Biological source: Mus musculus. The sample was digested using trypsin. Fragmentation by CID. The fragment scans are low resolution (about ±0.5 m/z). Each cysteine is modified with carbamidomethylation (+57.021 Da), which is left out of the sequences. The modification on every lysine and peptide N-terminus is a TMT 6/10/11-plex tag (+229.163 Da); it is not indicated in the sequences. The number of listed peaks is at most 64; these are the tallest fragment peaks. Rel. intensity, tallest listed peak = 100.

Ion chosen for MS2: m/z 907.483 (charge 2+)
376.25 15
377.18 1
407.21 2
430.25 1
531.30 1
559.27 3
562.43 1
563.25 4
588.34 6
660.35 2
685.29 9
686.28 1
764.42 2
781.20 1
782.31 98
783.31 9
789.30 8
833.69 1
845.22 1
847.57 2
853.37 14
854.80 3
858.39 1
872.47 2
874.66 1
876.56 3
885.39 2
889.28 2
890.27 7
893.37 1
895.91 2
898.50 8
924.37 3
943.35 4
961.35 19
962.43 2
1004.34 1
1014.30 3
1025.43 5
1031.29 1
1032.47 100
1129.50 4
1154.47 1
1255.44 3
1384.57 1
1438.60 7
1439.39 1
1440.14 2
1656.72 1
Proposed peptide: AEETETAAPPPDK, 0.99
PTMs: only the fixed ones | Elemental formula: C73[13C]8H130N16[15N]2O28 | Calculated monoisotopic mass: 1812.9511 Da | Matched intensity: 88% | Bond coverage: 8 of 12 | Source protein: Serine/threonine-protein phosphatase 4 regulatory subunit 2 (Ppp4r2, Q0VGB7) | Protein positions: 273-285
Peaks accounted for: 376.25 is y1; 377.18 is y1 M+1; 559.27 is b3; 588.34 is y3; 685.29 is y4; 686.28 is y4 M+1; 782.31 is y5; 783.31 is y5 M+1; 789.30 is b5; 853.37 is y6; 890.27 is b6; 898.50 is parent-H2O^2; 924.37 is y7; 943.35 is b7-H2O; 961.35 is b7; 962.43 is b7 M+1; 1014.30 is b8-H2O; 1025.43 is y8; 1032.47 is b8; 1129.50 is b9; 1255.44 is y10; 1438.60 is b12